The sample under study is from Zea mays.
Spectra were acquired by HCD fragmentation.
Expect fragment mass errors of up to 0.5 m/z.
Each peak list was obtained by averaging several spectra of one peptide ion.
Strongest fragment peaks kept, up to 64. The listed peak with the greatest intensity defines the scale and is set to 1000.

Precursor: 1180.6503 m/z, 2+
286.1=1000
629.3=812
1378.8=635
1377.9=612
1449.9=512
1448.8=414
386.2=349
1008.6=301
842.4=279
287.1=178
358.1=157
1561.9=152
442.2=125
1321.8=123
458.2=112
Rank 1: GDAVEDIVIAGAGLAGLATALGLHR 60%; alternatively another sequence or form 40%
Ions assigned: 1008.6 y10; 1377.9 y15; 1378.8 y15 M+1; 1448.8 y16; 1561.9 y17